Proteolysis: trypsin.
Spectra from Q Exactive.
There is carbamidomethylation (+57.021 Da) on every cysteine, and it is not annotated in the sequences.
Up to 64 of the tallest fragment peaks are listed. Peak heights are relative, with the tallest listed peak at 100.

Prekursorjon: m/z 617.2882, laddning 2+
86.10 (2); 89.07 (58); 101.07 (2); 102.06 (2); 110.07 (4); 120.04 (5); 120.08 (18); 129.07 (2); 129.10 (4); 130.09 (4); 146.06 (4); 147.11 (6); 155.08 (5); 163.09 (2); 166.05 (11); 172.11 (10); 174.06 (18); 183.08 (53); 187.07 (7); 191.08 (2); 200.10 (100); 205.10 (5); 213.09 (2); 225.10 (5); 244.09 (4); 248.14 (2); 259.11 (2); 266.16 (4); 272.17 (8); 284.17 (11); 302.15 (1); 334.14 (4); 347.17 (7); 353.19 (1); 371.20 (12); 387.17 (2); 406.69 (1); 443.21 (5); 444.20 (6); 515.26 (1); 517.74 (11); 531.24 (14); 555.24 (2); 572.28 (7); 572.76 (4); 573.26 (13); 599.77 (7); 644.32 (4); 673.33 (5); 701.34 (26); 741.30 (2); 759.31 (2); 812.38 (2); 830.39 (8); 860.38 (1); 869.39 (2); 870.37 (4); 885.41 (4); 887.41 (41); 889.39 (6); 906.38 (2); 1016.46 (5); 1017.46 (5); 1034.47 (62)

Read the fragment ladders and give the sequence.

Precursor: m/z 617.2882; charge: 2+; neutral mass: 1232.562 Da.

Take water plus a proton (19.018) as the start and read the y series from the C-terminus:
y1 147.11: +128.09 = K
y2 284.17: +137.06 = H
y3 371.20: +87.03 = S
y4 531.24: +160.04 = C(+57.02)
y5 644.32: +113.08 = L/I
y6 701.34: +57.02 = G
y7 830.39: +129.05 = E
y8 887.41: +57.02 = G
y9 1034.47: +147.06 = F
Spacing between the final y ion and MH+: 199.10 = possibly A + Q (order not shown)

b ladder as read from the N-terminus, with a proton (1.007) as the base:
b2 200.10: +199.09 = possibly A + Q (order not shown)
b3 347.17: +147.07 = F

Sequence with mass gaps: [199.09]FGEGLCSHK. L is written for L/I.

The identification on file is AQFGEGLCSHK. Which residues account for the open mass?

AQ accounts for the 199.09 gap (calc. 199.096).
Total: 1232.561 Da calculated, 1232.562 Da from the precursor.

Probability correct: 0.99
Annotation: y1+ at 147.11; y2+ at 284.17; y3+ at 371.20; y4+ at 531.24; y5+ at 644.32; y6+ at 701.34; y7+ at 830.39; y8+ at 887.41; y8++ at 444.20; y9+ at 1034.47; y9++ at 517.74; b2+ at 200.10; b3+ at 347.17; y1-H2O+ at 129.10; y1-NH3+ at 130.09; y2-H2O+ at 266.16; y3-H2O+ at 353.19; y7-H2O+ at 812.38; y7-H2O++ at 406.69; y8-H2O+ at 869.39; y8-NH3+ at 870.37; y9-H2O+ at 1016.46; y10-H2O++ at 572.76; y10-NH3++ at 573.26; b2-NH3+ at 183.08; b4-NH3+ at 387.17; a2+ at 172.11; int. GE at 187.07; int. FG at 205.10; int. SH at 225.10; int. GEG at 244.09; int. FGE at 334.14; imm L/I at 86.10; imm Q at 101.07; imm E at 102.06; imm H at 110.07; imm F at 120.08; y9-H2O+ isotope at 1017.46